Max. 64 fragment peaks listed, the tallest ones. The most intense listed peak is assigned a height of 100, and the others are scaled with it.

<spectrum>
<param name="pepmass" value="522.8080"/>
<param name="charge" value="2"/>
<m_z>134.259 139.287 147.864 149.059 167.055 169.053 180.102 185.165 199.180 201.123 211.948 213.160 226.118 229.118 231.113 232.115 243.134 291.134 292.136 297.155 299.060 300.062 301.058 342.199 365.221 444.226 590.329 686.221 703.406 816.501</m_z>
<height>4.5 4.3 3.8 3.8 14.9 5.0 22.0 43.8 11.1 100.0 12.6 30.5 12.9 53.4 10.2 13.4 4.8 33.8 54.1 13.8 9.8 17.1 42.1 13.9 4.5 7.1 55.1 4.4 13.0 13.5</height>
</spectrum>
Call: DLLLPQAFK [99%]
PTMs: none
Calculated mass: 1043.6015 Da
Share of listed intensity explained: 45%
Species: Bacillus subtilis
Measured neutral mass: 1043.601 Da
Stretches of unproven order: D1-L2, P5-Q6, A7-K9
Annotation:
- 201.123: a2
- 226.118: PQ internal
- 229.118: b2
- 297.155: PQA internal
- 342.199: b3
- 365.221: y3
- 444.226: PQAF internal
- 590.329: y5
- 703.406: y6
- 816.501: y7

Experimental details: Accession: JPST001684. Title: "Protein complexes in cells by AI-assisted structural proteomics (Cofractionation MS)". The sample was sourced from Bacillus subtilis subsp. subtilis str. 168. Sample details: strain: 168. Protease used: trypsin. Source instrument: Q Exactive.